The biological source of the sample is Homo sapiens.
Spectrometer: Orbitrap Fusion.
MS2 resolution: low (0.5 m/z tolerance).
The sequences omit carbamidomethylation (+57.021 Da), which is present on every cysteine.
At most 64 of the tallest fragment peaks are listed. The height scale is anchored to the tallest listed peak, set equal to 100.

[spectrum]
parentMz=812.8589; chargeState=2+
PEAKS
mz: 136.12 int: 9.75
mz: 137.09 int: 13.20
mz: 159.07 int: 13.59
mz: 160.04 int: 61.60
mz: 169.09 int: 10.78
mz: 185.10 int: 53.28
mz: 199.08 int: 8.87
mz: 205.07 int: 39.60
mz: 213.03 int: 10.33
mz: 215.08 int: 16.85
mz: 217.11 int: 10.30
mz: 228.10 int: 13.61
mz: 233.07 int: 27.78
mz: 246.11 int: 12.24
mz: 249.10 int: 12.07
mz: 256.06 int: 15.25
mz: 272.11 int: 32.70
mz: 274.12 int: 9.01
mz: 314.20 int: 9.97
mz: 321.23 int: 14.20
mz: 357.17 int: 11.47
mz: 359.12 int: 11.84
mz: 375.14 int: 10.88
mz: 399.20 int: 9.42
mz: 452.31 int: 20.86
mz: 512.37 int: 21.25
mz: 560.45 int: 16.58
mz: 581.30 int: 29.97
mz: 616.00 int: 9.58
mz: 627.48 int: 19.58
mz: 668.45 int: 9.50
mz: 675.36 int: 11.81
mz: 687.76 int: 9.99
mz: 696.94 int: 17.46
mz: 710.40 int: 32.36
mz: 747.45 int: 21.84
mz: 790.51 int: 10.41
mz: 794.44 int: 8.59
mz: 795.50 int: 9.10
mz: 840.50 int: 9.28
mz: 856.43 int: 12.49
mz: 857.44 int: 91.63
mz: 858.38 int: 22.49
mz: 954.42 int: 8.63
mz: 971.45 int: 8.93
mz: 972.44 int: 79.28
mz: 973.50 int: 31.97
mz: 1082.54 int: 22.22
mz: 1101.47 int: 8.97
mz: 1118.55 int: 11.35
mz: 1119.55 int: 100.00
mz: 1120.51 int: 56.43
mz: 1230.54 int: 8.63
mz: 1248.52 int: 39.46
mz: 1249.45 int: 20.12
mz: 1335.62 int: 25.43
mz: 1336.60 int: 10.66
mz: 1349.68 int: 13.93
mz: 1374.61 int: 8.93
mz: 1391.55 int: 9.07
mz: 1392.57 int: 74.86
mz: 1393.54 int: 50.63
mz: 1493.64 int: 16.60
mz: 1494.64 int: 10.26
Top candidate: MTGSEFDFEEMK(+8.01)R(+10.01) (confidence 99%)
Molecular formula: C56[13C]12H103N11[15N]6O24S2; Calculated mass: 1623.7028 Da; Matched intensity: 70%; Source protein: Rab GDP dissociation inhibitor beta (GDI2, P50395); Measured neutral mass: 1623.703 Da
Peak annotations:
ion	m/z
y1	185.10
a2	205.07
b2-H2O	215.08
b2	233.07
b3-H2O	272.11
y2	321.23
b4-H2O	359.12
y3	452.31
y8 2+	560.45
y4	581.30
y10 2+	668.45
y11 2+	696.94
y5	710.40
y12 2+	747.45
y6	857.44
y6 13C	858.38
y7-H2O	954.42
y7	972.44
y7 13C	973.50
y8-H2O	1101.47
y8	1119.55
y8 13C	1120.51
y9-H2O	1230.54
y9	1248.52
y9 13C	1249.45
y10	1335.62
y10 13C	1336.60
y11-H2O	1374.61
y11	1392.57
y11 13C	1393.54
y12	1493.64
y12 13C	1494.64